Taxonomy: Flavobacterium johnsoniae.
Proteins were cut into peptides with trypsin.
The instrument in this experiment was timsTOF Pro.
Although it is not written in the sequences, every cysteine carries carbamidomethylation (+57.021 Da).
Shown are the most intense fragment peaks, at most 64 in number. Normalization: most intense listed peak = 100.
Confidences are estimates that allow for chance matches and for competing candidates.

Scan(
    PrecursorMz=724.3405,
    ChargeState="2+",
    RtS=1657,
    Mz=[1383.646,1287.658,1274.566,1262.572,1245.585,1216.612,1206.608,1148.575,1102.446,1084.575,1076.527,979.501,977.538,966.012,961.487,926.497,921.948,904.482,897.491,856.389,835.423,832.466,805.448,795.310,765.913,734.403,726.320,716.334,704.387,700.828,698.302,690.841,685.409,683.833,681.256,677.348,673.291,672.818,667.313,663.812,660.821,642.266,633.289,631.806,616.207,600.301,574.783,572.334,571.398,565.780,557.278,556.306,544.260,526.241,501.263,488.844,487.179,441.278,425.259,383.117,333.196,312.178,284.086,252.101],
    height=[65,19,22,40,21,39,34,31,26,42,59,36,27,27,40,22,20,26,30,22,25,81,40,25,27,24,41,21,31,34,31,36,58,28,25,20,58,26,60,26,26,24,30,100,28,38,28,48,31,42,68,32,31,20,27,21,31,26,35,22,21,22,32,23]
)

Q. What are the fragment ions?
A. 284.086 b3-NH3+, 312.178 y2+, 425.259 y3+, 487.179 b5+, 572.334 y4+, 631.806 y10++, 667.313 y11++, 685.409 y5+, 832.466 y6+, 897.491 y7-CH4SO+, 961.487 y7+, 1076.527 y8+, 1262.572 y10+

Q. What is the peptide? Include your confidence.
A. NADADEM(ox)LFIHR
Confidence in the match: 99%
Close rivals: n/a

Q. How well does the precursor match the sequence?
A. Expected m/z 724.3354; deviation +7.1 ppm.